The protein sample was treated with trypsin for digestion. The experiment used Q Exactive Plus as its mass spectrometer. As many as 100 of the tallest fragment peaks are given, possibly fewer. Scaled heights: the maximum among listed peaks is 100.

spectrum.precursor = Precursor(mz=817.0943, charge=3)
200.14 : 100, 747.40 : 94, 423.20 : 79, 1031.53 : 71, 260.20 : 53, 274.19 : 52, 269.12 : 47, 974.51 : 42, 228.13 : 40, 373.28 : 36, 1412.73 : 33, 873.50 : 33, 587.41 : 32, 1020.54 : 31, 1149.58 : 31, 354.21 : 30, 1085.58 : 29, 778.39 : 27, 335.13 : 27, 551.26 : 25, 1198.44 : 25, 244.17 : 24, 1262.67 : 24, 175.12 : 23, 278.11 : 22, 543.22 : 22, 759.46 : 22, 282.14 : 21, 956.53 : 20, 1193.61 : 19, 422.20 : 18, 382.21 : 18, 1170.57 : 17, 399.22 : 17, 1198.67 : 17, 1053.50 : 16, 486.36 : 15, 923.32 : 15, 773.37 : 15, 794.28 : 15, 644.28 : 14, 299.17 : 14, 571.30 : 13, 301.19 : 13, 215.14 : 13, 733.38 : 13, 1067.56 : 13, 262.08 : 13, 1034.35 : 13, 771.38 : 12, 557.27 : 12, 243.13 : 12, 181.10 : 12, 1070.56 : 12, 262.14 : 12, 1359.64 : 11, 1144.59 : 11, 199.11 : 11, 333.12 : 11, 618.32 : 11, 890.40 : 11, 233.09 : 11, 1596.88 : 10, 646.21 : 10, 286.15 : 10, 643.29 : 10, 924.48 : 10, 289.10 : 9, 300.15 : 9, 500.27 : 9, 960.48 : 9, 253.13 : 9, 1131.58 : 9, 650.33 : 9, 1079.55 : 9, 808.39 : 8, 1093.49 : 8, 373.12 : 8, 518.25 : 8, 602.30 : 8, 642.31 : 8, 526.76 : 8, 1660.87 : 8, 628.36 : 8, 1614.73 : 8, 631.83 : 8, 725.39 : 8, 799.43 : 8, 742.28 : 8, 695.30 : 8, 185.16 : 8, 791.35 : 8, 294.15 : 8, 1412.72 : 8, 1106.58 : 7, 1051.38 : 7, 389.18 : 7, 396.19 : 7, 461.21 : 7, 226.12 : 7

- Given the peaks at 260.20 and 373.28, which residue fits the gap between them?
  Between the peaks lies a gap of 113.08, matching leucine or isoleucine (L/I), for which the residue mass is 113.08.

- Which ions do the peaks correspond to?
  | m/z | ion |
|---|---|
| 260.20 | y2 +IK |
| 373.28 | y3 +I |
| 486.36 | y4 +I |
| 587.41 | y5 +T |
| 759.46 | y7 +GD |
| 873.50 | y8 +N |
| 1020.54 | y9 +M(ox) |
| 1149.58 | y10 +E |
| 1262.67 | y11 +I |
| 631.83 | y11 2+ |
| 1660.87 | y15 |
| 228.13 | b2 +QV |
| 299.17 | b3 +A |
| 1085.58 | y10-CH4SO |
| 1131.58 | y10-H2O |
| 1198.67 | y11-CH4SO |
| 1596.88 | y15-CH4SO |
| 282.14 | b3-NH3 |
| 396.19 | b4-NH3 |
| 543.22 | b5-NH3 |
| 643.29 | b6-H2O |
| 644.28 | b6-NH3 |
| 725.39 | b7-CH4SO |
| 771.38 | b7-H2O |
| 1170.57 | b11-NH3 |
| 1412.72 | b13-NH3 |
| 200.14 | a2 |
| 300.15 | int. PTT |
| 333.12 | int. ANM(ox) |
| 399.22 | int. PTTV |

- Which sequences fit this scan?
  QVANM(ox)TKPTTVIEM(ox)NGDTIIIK
Confidence: confident, 99%
Could also be: nothing close

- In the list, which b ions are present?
  b2 and b3.

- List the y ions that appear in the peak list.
  y2, y3, y4, y5, y7, y8, y9, y10, y11 and y15.

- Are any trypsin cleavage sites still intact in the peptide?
  No missed sites.